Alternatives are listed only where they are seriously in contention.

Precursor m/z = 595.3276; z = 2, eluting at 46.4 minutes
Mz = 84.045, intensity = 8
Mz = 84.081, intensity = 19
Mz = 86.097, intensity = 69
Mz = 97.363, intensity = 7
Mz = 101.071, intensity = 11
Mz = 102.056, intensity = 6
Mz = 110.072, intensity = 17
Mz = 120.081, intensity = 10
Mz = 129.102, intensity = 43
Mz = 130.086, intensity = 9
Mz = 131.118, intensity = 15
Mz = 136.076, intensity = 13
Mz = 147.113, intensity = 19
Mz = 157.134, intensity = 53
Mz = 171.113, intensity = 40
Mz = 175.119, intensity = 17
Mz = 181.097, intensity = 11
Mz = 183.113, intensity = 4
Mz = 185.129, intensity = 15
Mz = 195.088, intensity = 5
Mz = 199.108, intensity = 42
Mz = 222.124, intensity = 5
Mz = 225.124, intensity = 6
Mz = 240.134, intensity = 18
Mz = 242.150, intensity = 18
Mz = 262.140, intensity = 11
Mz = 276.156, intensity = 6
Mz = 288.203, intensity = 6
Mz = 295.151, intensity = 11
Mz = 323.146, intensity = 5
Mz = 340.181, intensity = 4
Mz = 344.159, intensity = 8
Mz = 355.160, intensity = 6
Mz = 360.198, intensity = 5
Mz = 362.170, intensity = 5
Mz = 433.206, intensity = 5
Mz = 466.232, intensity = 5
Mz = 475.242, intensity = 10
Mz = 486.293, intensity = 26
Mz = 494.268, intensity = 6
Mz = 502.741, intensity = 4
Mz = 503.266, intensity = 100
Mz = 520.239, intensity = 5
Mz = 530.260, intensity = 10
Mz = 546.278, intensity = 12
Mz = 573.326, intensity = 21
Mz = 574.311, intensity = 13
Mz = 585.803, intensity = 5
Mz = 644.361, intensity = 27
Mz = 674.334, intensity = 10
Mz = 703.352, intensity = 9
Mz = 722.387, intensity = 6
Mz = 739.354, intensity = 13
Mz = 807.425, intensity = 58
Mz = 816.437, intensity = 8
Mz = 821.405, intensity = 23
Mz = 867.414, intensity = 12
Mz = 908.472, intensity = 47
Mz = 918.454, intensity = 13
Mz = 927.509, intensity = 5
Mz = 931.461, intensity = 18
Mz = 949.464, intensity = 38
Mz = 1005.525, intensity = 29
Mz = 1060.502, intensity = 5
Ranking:
1. ALPTYASPLEK (secure, 99%)
Modified residues: none; Precursor error: +1.4 ppm; Explained intensity: 63%; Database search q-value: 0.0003; From protein: Binding-protein-dependent transport systems inner membrane component (Pden_2149, A1B3Z7); Observed mass: 1188.641 Da
Ion assignments: 84.045 immonium E-H2O, 84.081 immonium K-NH3, 86.097 immonium L/I, 102.056 immonium E, 129.102 y1-H2O, 130.086 y1-NH3, 136.076 immonium Y, 147.113 y1, 157.134 a2, 171.113 PT-CO internal, 181.097 PT-H2O internal, 185.129 b2, 199.108 PT internal, 276.156 y2, 344.159 PTY-H2O internal, 362.170 PTY internal, 433.206 PTYA internal, 486.293 y4, 503.266 y9++, 520.239 PTYAS internal, 573.326 y5, 644.361 y6, 807.425 y7, 908.472 y8, 1005.525 y9
Likely interfering peptide: LQQFQWNAR/2 at m/z 595.81, with 175.119 y1, 242.150 b2, 360.198 y3, 546.278 y4, 674.334 y5, 821.405 y6, 949.464 y7

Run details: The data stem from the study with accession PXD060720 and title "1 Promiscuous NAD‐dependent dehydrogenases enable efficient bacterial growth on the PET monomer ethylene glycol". Organism: Paracoccus denitrificans SD1. Conditions of this sample: material: cells. Digestion was done with trypsin. Fragmentation: HCD; instrument: Orbitrap Exploris 480.